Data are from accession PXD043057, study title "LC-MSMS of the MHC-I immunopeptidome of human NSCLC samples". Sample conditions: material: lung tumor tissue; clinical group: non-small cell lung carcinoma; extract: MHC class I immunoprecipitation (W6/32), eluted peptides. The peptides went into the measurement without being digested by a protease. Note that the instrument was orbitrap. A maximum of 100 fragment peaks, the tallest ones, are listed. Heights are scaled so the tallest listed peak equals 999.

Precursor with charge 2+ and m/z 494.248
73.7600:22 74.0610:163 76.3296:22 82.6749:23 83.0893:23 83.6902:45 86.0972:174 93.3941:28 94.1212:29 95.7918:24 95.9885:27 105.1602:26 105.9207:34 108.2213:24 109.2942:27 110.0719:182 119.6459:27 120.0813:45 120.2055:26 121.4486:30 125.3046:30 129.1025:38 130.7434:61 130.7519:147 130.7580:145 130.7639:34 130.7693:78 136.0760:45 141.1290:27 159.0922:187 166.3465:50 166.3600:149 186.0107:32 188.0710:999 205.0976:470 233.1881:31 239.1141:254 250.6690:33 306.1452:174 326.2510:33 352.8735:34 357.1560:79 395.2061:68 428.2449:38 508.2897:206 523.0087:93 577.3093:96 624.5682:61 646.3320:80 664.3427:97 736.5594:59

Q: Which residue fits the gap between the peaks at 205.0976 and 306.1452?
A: It works out to 101.0476, which fits threonine (T) (residue mass 101.0477).

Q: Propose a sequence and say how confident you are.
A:
  HTVGLSSTW - 0.99

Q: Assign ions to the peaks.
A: [(74.0610, "imm. T"), (86.0972, "imm. L/I"), (110.0719, "imm. H"), (159.0922, "imm. W"), (205.0976, "y1"), (239.1141, "b2"), (306.1452, "y2"), (395.2061, "b4"), (508.2897, "b5"), (577.3093, "b6-H2O"), (664.3427, "b7-H2O")]

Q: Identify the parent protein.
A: 5' exonuclease Apollo (DCLRE1B, Q9H816), residues 36 to 44.

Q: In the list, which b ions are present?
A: b2, b4 and b5.